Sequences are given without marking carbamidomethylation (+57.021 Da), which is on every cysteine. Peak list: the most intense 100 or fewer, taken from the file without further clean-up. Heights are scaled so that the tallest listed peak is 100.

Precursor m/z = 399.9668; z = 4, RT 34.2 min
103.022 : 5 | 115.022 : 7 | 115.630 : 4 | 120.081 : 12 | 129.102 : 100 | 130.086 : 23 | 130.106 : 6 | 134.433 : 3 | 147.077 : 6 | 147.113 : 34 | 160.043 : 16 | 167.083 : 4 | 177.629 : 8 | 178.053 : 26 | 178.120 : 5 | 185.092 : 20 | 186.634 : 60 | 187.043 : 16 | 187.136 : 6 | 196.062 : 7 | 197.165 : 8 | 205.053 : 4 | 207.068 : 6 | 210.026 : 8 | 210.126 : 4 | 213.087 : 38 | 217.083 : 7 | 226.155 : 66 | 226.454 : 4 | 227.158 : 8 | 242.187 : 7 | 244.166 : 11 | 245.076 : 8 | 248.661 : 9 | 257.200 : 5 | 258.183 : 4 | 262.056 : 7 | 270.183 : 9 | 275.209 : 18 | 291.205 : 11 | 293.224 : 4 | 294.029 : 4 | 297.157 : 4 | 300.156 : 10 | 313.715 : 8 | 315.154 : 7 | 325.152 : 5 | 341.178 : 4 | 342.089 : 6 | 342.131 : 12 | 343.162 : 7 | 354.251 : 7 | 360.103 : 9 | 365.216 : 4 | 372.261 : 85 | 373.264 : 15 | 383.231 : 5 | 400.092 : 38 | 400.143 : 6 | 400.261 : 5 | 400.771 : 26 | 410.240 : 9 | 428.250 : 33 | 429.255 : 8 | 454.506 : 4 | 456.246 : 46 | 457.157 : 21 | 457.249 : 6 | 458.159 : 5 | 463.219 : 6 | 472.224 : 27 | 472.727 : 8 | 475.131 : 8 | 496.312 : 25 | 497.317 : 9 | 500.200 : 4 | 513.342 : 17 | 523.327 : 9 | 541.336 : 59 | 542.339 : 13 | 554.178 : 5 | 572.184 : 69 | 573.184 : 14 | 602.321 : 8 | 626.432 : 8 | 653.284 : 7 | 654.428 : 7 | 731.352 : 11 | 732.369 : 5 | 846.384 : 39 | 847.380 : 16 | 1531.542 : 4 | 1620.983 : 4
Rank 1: IKADLIPDEDDPKK
Probability: 99%
Runners-up: -
Chemical formula: C70H117N17O25; Monoisotopic mass: 1595.8407 Da; Matched intensity: 57%; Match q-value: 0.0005; Precursor neutral mass: 1595.838 Da
Peak identities:
129.10 → y1-H2O+
372.26 → y3+
572.18 → int. PDEDD
186.63 → y3++
541.34 → b5+
846.38 → y7+
147.11 → y1+
428.25 → b4+
472.22 → y8++
130.09 → y1-NH3+
457.16 → int. PDED
275.21 → y2+
513.34 → a5+
847.38 → y7+ isotope
373.26 → y3+ isotope
573.18 → int. PDEDD isotope
542.34 → b5+ isotope
342.13 → int. PDE
731.35 → y6+
300.16 → int. ADL
523.33 → b5-H2O+
410.24 → b4-H2O+
360.10 → int. DED
472.73 → y8++ isotope
429.26 → b4+ isotope
475.13 → int. DEDD
602.32 → y5+
654.43 → b6+
315.15 → y8+++
354.25 → y3-H2O+
242.19 → b2+
187.14 → y3++ isotope
463.22 → y8-H2O++
130.11 → y1-H2O+ isotope
178.12 → y3-NH3++
257.20 → y2-H2O+
458.16 → int. PDED isotope
258.18 → y2-NH3+

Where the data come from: Proteolysis was carried out with trypsin. Tandem mass spectra were obtained on Q Exactive by means of HCD fragmentation.